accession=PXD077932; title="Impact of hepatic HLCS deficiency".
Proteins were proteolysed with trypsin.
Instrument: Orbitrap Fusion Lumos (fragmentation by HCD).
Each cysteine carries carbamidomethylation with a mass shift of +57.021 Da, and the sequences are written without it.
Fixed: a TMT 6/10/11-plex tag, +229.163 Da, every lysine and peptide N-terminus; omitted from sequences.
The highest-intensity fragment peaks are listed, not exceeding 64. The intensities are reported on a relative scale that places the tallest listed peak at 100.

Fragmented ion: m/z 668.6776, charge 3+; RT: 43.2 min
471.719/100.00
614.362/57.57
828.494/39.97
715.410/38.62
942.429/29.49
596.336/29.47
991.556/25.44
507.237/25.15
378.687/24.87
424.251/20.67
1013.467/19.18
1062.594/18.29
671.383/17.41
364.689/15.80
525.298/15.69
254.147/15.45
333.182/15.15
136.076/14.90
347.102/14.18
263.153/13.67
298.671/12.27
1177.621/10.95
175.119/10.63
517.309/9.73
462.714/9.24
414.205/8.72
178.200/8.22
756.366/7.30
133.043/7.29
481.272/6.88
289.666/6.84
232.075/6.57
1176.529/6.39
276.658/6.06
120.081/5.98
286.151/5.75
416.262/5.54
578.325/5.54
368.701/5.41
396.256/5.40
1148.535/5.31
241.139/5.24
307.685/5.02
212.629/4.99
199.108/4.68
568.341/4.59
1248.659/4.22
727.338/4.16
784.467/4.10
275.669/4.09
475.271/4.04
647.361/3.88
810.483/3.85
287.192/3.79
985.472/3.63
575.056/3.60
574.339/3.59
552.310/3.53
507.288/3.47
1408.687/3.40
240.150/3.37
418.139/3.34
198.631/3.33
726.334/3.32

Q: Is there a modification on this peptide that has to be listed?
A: No, none.

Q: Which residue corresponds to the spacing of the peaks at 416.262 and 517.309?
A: A residue mass of 101.048, that of threonine (T), matches the observed gap of 101.047.

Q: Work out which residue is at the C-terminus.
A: Arginine (R).

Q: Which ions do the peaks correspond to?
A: [(175.12, "y1"), (416.26, "y3"), (517.31, "y4"), (614.36, "y5"), (307.69, "y5 2+"), (715.41, "y6"), (828.49, "y7"), (991.56, "y8"), (1062.59, "y9"), (1177.62, "y10"), (1248.66, "y11"), (1408.69, "y12"), (287.19, "b1"), (424.25, "b2"), (212.63, "b2 2+"), (525.30, "b3"), (263.15, "b3 2+"), (596.34, "b4"), (298.67, "b4 2+"), (756.37, "b5"), (378.69, "b5 2+"), (414.21, "b6 2+"), (942.43, "b7"), (471.72, "b7 2+"), (1013.47, "b8"), (507.24, "b8 2+"), (1176.53, "b9"), (286.15, "y2-NH3"), (810.48, "y7-H2O"), (507.29, "b3-H2O"), (254.15, "b3-H2O 2+"), (578.33, "b4-H2O"), (289.67, "b4-H2O 2+"), (462.71, "b7-H2O 2+"), (396.26, "a2"), (568.34, "a4"), (985.47, "a8"), (1148.54, "a9"), (199.11, "internal-TP"), (232.08, "internal-AC"), (347.10, "internal-CAD"), (418.14, "internal-ACAD"), (133.04, "immonium C(cam)"), (136.08, "immonium Y")]

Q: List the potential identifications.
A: GHTACADAYLTPTIQR - 99%

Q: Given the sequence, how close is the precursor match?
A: theoretical_mz=668.6772; error=+0.6 ppm.

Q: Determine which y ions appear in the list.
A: y1, y3, y4, y5, y6, y7, y8, y9, y10, y11 and y12.

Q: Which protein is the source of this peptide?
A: 5-oxoprolinase (Oplah, Q8K010), residues 232 to 247.